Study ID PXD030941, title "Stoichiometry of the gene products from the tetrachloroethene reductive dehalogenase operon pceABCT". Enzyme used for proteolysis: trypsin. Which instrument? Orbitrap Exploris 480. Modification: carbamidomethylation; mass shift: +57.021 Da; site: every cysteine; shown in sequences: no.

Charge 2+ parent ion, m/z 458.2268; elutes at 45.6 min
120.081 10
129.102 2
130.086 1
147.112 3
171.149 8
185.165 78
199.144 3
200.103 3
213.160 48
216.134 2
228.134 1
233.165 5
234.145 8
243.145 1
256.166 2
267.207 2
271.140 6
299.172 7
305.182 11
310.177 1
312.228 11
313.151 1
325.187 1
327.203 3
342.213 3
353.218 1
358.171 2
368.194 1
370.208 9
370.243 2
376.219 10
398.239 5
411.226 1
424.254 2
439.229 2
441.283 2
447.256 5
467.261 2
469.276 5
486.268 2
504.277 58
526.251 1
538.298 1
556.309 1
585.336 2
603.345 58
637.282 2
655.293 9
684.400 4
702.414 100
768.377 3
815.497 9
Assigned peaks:
ion	m/z
y1	147.112
y2	310.177
y3	411.226
y4	526.251
y5	655.293
y6	768.377
y1-H2O	129.102
y1-NH3	130.086
y5-H2O	637.282
a2	233.165
immonium F	120.081
Candidates, best first:
  FIEDTYK: 90%
Mods: none | Chemical formula: C43H62N8O14 | Error: +0.5 ppm | Backbone bonds with an ion: 6 of 6 | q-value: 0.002 | Order not fixed by the main ion series: none
Probably co-isolated: VIVVGAAASK [z=2] - b2 213.160, y2 234.145, y3 305.182, b3 312.228, y4 376.219, y5 447.256, y6 504.277, y7 603.345, y8 702.414, y9 815.497